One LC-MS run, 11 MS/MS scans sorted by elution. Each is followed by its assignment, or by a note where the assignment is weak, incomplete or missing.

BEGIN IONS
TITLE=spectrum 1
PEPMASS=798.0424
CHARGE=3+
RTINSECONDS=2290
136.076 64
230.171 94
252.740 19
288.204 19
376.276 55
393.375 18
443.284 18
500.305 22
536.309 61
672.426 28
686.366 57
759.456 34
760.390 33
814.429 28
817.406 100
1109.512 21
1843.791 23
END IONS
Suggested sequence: [+229.1629]-QAAMEGYEVTTMDEAC[+57.0215]K[+229.1629]
Certainty: good, 90%
Could also be: n/a
Peak identities: 376.276: y1; 536.309: y2; 500.305: b3; 760.390: b5; 817.406: b6; 1109.512: b8; 136.076: imm. Y; 230.171: whole tag

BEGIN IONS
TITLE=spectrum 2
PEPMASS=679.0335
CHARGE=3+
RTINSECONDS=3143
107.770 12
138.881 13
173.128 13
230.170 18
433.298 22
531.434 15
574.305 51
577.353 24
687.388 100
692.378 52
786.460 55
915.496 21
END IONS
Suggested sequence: [+229.1629]-GSAELVEEVSLDGSGK[+229.1629]
Certainty: good, 90%
Could also be: n/a
Peak identities: 433.298: y2; 577.353: y4; 692.378: y5; 574.305: b4; 687.388: b5; 786.460: b6; 915.496: b7; 230.170: whole tag

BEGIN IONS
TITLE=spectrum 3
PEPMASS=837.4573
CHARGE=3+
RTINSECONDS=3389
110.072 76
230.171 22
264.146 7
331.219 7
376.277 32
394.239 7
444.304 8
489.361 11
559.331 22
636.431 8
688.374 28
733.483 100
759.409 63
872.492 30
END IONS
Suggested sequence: [+229.1629]-TLDEAIQTGVDNPGHPFIK[+229.1629]
Certainty: firm, 99%
Could also be: n/a
Peak identities: 376.277: y1; 489.361: y2; 636.431: y3; 733.483: y4; 331.219: b1; 444.304: b2; 559.331: b3; 688.374: b4; 759.409: b5; 872.492: b6; 110.072: imm. H; 230.171: whole tag

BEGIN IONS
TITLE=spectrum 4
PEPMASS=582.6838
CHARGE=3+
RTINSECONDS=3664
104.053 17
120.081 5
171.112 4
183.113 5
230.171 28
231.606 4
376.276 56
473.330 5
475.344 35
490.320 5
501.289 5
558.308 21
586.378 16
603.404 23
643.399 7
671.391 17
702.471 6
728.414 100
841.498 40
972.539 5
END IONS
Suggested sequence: [+229.1629]-AAEGLGIMAVQVK[+229.1629] isolated at M+1
Certainty: firm, 99%
Could also be: n/a
Peak identities: 376.276: y1; 475.344: y2; 603.404: y3; 702.471: y4; 501.289: b3; 558.308: b4; 671.391: b5; 728.414: b6; 841.498: b7; 972.539: b8; 586.378: y3-NH3; 643.399: a5; 171.112: int. GL; 104.053: imm. M; 230.171: whole tag

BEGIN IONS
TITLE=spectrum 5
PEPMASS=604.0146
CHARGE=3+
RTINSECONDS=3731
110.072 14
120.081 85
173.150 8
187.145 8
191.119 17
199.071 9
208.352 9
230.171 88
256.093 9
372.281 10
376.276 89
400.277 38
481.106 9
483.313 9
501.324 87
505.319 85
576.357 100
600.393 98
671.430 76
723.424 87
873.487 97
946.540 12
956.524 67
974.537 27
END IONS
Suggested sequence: [+229.1629]-GITVASDTIFAEK[+229.1629]
Certainty: firm, 99%
Could also be: n/a
Peak identities: 376.276: y1; 505.319: y2; 576.357: y3; 723.424: y4; 400.277: b2; 501.324: b3; 600.393: b4; 671.430: b5; 873.487: b7; 974.537: b8; 483.313: b3-H2O; 956.524: b8-H2O; 372.281: a2; 946.540: a8; 120.081: imm. F; 230.171: whole tag

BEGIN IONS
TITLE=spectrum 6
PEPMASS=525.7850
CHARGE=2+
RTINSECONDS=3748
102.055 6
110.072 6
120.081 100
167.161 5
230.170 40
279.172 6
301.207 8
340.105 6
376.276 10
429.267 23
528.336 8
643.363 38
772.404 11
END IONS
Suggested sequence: [+229.1629]-AQVDEFL
Certainty: firm, 98%
Could also be: n/a
Peak identities: 279.172: y2; 301.207: b1; 429.267: b2; 528.336: b3; 643.363: b4; 772.404: b5; 102.055: imm. E; 120.081: imm. F; 230.170: whole tag

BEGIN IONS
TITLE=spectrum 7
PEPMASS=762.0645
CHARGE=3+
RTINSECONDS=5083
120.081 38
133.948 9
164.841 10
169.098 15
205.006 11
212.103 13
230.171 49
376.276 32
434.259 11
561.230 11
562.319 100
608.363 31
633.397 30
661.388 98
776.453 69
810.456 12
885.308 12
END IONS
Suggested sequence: [+229.1629]-GFQVPNSFDMGVPAMTK[+229.1629]
Certainty: good, 90%
Could also be: n/a
Peak identities: 376.276: y1; 608.363: y3; 776.453: y5; 434.259: b2; 562.319: b3; 661.388: b4; 169.098: int. PA; 212.103: int. PN; 561.230: int. PNSFD; 120.081: imm. F; 230.171: whole tag

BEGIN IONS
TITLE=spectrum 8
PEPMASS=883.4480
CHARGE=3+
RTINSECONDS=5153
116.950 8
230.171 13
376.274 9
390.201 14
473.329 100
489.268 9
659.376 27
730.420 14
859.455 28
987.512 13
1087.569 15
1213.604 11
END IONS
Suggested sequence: [+229.1629]-C[+57.0215]VGIAEIDGSIW[+15.9949]NPNGMDPK[+229.1629] isolated at M+1
Certainty: fair, 80%
Could also be: [+229.1629]-C[+57.0215]VGIAEIDGSIWNPNGM[+15.9949]DPK[+229.1629] isolated at M+1, speculative, 5%
Localization is not certain.
Peak identities under the best match: 376.274: y1; 473.329: y2; 987.512: y7; 390.201: b1; 489.268: b2; 659.376: b4; 730.420: b5; 859.455: b6; 1087.569: b8; 1213.604: b10-H2O; 230.171: whole tag

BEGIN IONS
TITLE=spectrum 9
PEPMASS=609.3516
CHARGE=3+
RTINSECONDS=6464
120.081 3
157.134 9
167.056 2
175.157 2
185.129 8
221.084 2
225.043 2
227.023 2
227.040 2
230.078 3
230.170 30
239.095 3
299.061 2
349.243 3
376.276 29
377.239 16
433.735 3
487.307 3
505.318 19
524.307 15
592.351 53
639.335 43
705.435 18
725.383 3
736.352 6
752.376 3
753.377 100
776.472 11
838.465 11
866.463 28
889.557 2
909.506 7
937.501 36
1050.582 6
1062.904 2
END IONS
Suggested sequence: [+229.1629]-FFN[+0.9840]NLALALSEK[+229.1629]
Certainty: firm, 98%
Could also be: n/a
Peak identities: 376.276: y1; 505.318: y2; 592.351: y3; 705.435: y4; 776.472: y5; 889.557: y6; 377.239: b1; 524.307: b2; 639.335: b3; 753.377: b4; 866.463: b5; 937.501: b6; 1050.582: b7; 487.307: y2-H2O; 736.352: b4-NH3; 349.243: a1; 725.383: a4; 838.465: a5; 909.506: a6; 157.134: int. LA-CO; 185.129: int. LA; 230.078: int. N[+0.9840]N; 120.081: imm. F; 230.170: whole tag

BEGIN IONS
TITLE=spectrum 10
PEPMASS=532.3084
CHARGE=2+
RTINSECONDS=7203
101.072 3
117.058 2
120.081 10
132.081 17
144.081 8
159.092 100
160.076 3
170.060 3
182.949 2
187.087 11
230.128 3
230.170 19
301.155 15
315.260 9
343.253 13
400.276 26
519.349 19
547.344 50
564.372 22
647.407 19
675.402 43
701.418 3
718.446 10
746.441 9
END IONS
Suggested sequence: [+229.1629]-LGFQAWL
Certainty: good, 95%
Could also be: n/a
Peak identities: 343.253: b1; 400.276: b2; 547.344: b3; 675.402: b4; 746.441: b5; 315.260: a1; 519.349: a3; 647.407: a4; 718.446: a5; 101.072: imm. Q; 120.081: imm. F; 159.092: imm. W; 230.170: whole tag

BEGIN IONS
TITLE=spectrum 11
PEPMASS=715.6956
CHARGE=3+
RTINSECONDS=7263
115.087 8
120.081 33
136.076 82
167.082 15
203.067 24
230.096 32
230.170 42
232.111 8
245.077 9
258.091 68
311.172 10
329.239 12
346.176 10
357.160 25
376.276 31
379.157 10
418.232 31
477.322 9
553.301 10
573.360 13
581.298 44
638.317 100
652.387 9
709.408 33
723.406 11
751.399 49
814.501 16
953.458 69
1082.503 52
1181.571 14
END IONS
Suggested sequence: [+229.1629]-GMYGISDEVYLSLPC[+57.0215]VL
Certainty: good, 90%
Could also be: n/a
Peak identities: 418.232: b2; 581.298: b3; 638.317: b4; 751.399: b5; 953.458: b7; 1082.503: b8; 1181.571: b9; 553.301: a3; 723.406: a5; 203.067: int. SD; 230.096: int. PC[+57.0215]-CO; 245.077: int. DE; 258.091: int. PC[+57.0215]; 357.160: int. PC[+57.0215]V; 136.076: imm. Y; 230.170: whole tag

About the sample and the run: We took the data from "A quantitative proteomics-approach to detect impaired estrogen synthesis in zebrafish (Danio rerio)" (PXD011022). Sample origin: Danio rerio. Experimental condition: material: liver; time: 21 days exposure. Digestion was done with trypsin. MS used: Q Exactive.